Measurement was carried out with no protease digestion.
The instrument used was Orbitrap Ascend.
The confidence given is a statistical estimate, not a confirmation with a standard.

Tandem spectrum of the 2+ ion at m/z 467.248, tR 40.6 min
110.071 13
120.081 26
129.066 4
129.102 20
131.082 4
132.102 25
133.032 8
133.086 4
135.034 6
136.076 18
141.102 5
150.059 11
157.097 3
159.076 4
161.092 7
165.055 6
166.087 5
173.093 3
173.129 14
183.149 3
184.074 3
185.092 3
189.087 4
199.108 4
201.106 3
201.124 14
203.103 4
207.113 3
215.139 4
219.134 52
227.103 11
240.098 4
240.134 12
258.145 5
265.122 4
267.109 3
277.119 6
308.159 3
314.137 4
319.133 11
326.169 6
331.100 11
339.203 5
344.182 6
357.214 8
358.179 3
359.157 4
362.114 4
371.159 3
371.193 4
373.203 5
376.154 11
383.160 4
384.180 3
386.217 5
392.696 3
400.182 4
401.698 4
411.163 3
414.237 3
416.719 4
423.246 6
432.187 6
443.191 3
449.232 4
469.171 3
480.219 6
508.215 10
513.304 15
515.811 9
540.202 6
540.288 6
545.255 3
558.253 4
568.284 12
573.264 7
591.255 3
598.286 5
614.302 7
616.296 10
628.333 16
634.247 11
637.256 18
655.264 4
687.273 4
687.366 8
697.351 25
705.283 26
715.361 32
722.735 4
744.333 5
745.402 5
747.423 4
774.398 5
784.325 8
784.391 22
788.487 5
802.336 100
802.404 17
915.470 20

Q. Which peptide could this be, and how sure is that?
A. KEVGVDSSL (confidence 98%)

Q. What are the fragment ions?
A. 132.102 [y1], 199.108 [b4-NH3(2+)], 201.124 [y2-H2O], 219.134 [y2], 240.134 [b2-H2O], 258.145 [b2], 339.203 [b3-H2O], 357.214 [b3], 358.179 [b7(2+)], 359.157 [internal-GVDS], 371.193 [internal-VGVD], 392.696 [b8-H2O(2+)], 401.698 [b8(2+)], 414.237 [b4], 513.304 [b5], 628.333 [b6], 687.366 [a7], 697.351 [b7-H2O], 715.361 [b7], 774.398 [a8], 784.391 [b8-H2O], 802.404 [b8]

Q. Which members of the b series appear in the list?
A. b2, b3, b4, b5, b6, b7 and b8.